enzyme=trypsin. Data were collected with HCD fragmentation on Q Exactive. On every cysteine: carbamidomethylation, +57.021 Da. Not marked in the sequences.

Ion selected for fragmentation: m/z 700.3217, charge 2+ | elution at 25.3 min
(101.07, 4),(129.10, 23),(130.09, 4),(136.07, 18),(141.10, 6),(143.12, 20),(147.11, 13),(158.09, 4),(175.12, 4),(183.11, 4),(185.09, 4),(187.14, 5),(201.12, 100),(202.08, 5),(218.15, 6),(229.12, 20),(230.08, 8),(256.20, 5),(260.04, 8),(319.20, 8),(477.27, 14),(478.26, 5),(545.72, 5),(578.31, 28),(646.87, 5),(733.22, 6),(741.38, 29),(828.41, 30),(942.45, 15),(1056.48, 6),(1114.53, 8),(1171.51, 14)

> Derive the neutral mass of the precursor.
The calculation (m/z − 1.00728) × 2 returns 1398.629 Da.

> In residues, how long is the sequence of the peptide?
Peptide length = 13 residues.

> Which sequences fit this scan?
1. DLDNNSYTSATAK (99%)

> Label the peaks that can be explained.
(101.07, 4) [unknown],(129.10, 23) [y1-H2O],(130.09, 4) [y1-NH3],(136.07, 18) [imm Y],(141.10, 6) [unknown],(143.12, 20) [unknown],(147.11, 13) [y1],(158.09, 4) [unknown],(175.12, 4) [unknown],(183.11, 4) [unknown],(185.09, 4) [unknown],(187.14, 5) [unknown],(201.12, 100) [a2],(202.08, 5) [internal NS],(218.15, 6) [y2],(229.12, 20) [b2],(230.08, 8) [internal DN],(256.20, 5) [unknown],(260.04, 8) [unknown],(319.20, 8) [y3],(477.27, 14) [y5],(478.26, 5) [unknown],(545.72, 5) [unknown],(578.31, 28) [y6],(646.87, 5) [unknown],(733.22, 6) [unknown],(741.38, 29) [y7],(828.41, 30) [y8],(942.45, 15) [y9],(1056.48, 6) [y10],(1114.53, 8) [unknown],(1171.51, 14) [y11]

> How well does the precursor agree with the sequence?
The deviation from the calculated m/z of 700.3204 is +1.8 ppm.

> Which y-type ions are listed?
y1, y2, y3, y5, y6, y7, y8, y9, y10 and y11.

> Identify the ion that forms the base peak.
The annotation at m/z 201.12 is a2, which stands for the first 2 residues (DL), charge 1+, minus CO.